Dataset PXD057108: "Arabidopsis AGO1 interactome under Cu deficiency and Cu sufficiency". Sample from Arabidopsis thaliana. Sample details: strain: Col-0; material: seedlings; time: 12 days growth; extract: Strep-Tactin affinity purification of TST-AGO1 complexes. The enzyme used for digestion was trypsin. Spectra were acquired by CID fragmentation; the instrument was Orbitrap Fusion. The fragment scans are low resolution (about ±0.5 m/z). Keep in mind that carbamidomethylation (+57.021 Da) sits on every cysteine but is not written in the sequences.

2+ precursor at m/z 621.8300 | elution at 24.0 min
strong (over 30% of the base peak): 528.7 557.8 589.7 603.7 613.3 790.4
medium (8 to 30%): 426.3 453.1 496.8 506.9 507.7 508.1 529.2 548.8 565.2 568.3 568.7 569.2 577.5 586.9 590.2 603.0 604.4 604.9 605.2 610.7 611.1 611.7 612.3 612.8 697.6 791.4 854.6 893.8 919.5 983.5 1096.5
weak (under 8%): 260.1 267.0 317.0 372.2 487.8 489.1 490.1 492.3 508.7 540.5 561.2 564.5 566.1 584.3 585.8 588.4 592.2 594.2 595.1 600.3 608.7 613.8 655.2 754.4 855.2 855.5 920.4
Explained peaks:
  489.1 y4
  588.4 y5 +V
  854.6 y7 +HE
  557.8 y9++ +ME
  655.2 b5
  754.4 b6 +V
  1096.5 b9 +TQL
  372.2 b3-NH3
  508.1 b4-H2O
  548.8 b9++ or y9-H2O++
  983.5 y8 or b8
  613.3 p-H2O++
Hits:
  KMEHEVTQLK: high
Mods: none
Calculated mass: 1241.6438 Da
Precursor error: +1.3 ppm
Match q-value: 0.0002
Order taken from the database: M2-E3, H4-E5, T7-L9